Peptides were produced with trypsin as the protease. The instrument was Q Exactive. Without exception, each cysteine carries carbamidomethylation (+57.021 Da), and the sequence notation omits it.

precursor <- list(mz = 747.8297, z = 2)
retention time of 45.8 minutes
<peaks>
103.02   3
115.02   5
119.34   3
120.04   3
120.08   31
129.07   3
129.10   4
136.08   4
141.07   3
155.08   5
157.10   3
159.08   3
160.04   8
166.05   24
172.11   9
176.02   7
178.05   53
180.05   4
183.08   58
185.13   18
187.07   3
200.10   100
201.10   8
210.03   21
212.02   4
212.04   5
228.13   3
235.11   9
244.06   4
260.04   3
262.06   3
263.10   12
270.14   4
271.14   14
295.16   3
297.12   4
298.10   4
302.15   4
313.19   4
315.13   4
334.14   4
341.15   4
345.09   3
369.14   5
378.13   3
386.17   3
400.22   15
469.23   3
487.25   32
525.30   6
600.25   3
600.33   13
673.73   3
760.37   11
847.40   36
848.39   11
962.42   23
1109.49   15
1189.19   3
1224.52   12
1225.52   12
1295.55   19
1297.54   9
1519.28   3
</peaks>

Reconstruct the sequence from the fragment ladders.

The precursor at m/z 747.8297 with charge 2+ has a neutral mass of 1493.645 Da.

y fragments, read from the C-terminus, starting with one water and one proton (19.018):
y1 185.13: +166.11 = R(+10.01)
y2 313.19: +128.06 = Q
y3 400.22: +87.03 = S
y4 487.25: +87.03 = S
y5 600.33: +113.08 = L/I
y6 760.37: +160.04 = C(+57.02)
y7 847.40: +87.03 = S
y8 962.42: +115.02 = D
y9 1109.49: +147.07 = F
y10 1224.52: +115.03 = D
y11 1295.55: +71.03 = A
The gap from the last y ion to the whole peptide (MH+) is 199.10, which corresponds to possibly A + Q (order not shown)

b ladder, starting at 1.007 for a proton, read from the N-terminus:
b2 200.10: +199.09 = possibly A + Q (order not shown)
b3 271.14: +71.04 = A
b4 386.17: +115.03 = D

Partial sequence: (199.09 Da)ADFDSCLSSQR[+10.0083]. L = Leu or Ile.

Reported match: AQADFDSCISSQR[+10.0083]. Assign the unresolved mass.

AQ weighs 199.096, for the gap of 199.09.
Its calculated mass is 1493.644 Da, and the precursor gives 1493.645.

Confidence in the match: high
Assignments:
ion	m/z
imm(F)	120.08
internal AD-CO	159.08
a2	172.11
b2-NH3	183.08
y1	185.13
internal AD	187.07
b2	200.10
internal DF-CO	235.11
internal DF	263.10
b3	271.14
y2	313.19
internal ADF	334.14
b4-NH3	369.14
internal DFD	378.13
b4	386.17
y3	400.22
y4	487.25
y5	600.33
y6	760.37
y7	847.40
y8	962.42
y9	1109.49
y10	1224.52
y10 M+1	1225.52
y11	1295.55